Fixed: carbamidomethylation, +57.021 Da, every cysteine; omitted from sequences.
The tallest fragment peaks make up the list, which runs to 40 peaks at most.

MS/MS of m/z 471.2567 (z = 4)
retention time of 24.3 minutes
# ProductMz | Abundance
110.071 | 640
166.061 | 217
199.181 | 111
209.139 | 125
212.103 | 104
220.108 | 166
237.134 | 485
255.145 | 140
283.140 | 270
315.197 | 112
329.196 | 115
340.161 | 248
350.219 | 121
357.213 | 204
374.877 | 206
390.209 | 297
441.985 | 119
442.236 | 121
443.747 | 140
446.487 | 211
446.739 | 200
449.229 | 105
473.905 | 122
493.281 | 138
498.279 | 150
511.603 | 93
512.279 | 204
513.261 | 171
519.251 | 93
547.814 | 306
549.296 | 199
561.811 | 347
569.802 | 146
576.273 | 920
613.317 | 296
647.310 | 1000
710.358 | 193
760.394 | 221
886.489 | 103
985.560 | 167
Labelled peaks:
mz,ion
390.209,y4
519.251,y5
576.273,y6
647.310,y7
760.394,y8
449.229,y9²⁺
513.261,y11²⁺
569.802,y12²⁺
613.317,y13²⁺
710.358,y15²⁺
473.905,y15³⁺
511.603,y16³⁺
549.296,y17³⁺
446.487,y18⁴⁺
237.134,b2
350.219,b3
329.196,b6²⁺
985.560,b10
493.281,b10²⁺
561.811,b11²⁺
374.877,b11³⁺
209.139,a2
110.071,immonium H
446.739,y18⁴⁺ iso1
Match: VHLIGHSLGAHLAGEAGSR
Confidence: very high, 99%
Other possibilities: none close
Molecular formula: C81H132N28O24
Mass error: +0.4 ppm
Share of listed intensity explained: 71%
Observed mass: 1880.998 Da

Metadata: Sample details: run type: standard; material: synthetic tryptic peptide pool. The fragmentation method was HCD, and the measurements were made on Orbitrap Fusion ETD. Source: synthetic peptides.